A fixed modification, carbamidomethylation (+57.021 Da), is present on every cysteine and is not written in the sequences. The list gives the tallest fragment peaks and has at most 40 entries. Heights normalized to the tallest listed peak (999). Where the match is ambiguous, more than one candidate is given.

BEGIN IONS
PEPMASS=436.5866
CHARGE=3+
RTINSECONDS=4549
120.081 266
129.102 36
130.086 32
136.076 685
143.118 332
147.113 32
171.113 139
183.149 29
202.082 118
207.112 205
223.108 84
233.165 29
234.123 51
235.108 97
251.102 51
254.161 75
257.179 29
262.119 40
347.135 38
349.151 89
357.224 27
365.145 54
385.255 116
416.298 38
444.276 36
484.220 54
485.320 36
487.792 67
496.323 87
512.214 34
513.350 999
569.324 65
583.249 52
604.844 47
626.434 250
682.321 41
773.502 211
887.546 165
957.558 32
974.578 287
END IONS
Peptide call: VAYSNFIPRIK
Probability correct: 0.99
Runners-up: none in contention
Share of listed intensity explained: 93%
Backbone bonds with an ion: 9 of 10
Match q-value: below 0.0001
Protein: GATOR complex protein DEPDC5 isoform X1 (LOC113504386, A0A7E5WNV1)
Measured neutral mass: 1306.738 Da
Order not shown by the fragments: R9-I10
Marked peaks: Imm-F at 120.081 | y1-H2O+ at 129.102 | y1-NH3+ at 130.086 | Imm-Y at 136.076 | a2+ at 143.118 | y1+ at 147.113 | b2+ at 171.113 | SN internal at 202.082 | AY-CO internal at 207.112 | YS-CO internal at 223.108 | NF-CO internal at 234.123 | AY internal at 235.108 | YS internal at 251.102 | PR internal at 254.161 | y4++ at 257.179 | NF internal at 262.119 | YSN-H2O internal at 347.135 | SNF internal at 349.151 | YSN internal at 365.145 | y3+ at 416.298 | y7++ at 444.276 | y8++ at 487.792 | y4-NH3+ at 496.323 | YSNF internal at 512.214 | y4+ at 513.350 | y9++ at 569.324 | y10++ at 604.844 | y5+ at 626.434 | b6+ at 682.321 | y6+ at 773.502 | y7+ at 887.546 | y8-NH3+ at 957.558 | y8+ at 974.578

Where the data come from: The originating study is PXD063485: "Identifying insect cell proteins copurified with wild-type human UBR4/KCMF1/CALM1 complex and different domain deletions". Sample species: Trichoplusia ni. Sample conditions: strain: High Five cells; material: purified recombinant human UBR4/KCMF1/CALM1 complex with copurified insect proteins; extract: HisTrap affinity and size-exclusion purification. For digestion, trypsin was used. The measurements used Orbitrap Exploris 480 as the mass spectrometer and HCD for fragmentation.